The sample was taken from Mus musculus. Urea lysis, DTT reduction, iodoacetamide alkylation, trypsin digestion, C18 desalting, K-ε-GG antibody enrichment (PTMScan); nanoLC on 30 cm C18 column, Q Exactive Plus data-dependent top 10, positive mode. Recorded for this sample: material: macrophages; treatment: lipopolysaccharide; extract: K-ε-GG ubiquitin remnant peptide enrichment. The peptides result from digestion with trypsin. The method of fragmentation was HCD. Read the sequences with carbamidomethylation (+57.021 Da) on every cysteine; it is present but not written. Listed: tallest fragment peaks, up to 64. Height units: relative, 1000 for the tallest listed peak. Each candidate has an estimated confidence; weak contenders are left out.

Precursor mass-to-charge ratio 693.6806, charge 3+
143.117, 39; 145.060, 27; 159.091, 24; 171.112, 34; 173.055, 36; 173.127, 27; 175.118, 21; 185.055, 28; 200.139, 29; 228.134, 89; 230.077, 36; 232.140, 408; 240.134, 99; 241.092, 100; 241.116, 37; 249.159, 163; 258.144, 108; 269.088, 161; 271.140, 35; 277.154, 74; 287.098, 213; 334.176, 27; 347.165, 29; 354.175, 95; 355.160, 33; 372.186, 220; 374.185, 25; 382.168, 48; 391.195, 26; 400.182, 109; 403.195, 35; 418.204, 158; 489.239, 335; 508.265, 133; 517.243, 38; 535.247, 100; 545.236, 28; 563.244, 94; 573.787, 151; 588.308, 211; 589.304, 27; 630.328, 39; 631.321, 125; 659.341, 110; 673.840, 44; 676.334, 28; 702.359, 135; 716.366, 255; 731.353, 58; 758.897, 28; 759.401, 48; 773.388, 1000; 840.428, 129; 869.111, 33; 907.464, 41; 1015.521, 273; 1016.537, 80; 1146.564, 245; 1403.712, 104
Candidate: GDGGIYIGSIMK(gg)GGAVAADGR, high, 99%
PTMs: a diglycine remnant of ubiquitin on K12
Formula: C87H143N27O30S
Precursor mass error: -0.7 ppm
Explained intensity: 87%
Bond coverage: 19 of 20
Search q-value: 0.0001
Precursor neutral mass: 2078.020 Da
Order taken from the database: G1-D2
Peak assignments: 773.388 is y9; 232.140 is y2; 489.239 is y5; 1015.521 is y10; 716.366 is y8; 1146.564 is y11; 372.186 is a5; 287.098 is b4; 588.308 is y6; 249.159 is IY-CO internal; 269.088 is b4-H2O; 418.204 is y4; 573.787 is y11++; 702.359 is y14++; 508.265 is y10++; 840.428 is y16++; 659.341 is y7; 400.182 is b5; 258.144 is IGS internal; 1403.712 is y14; 535.247 is a6; 240.134 is IGS-H2O internal; 563.244 is b6; 228.134 is GGI internal; 277.154 is IY internal; 382.168 is b5-H2O; 759.401 is y15++ isotope; 673.840 is y13++; 630.328 is y12++; 143.117 is GI-CO internal; 173.055 is b2; 230.077 is b3; 171.112 is GI internal; 347.165 is y3; 758.897 is y15++; 676.334 is b7; 545.236 is b6-H2O; 334.176 is GIY internal; 145.060 is a2; 391.195 is GGIY internal; 374.185 is MK(gg) internal; 175.118 is y1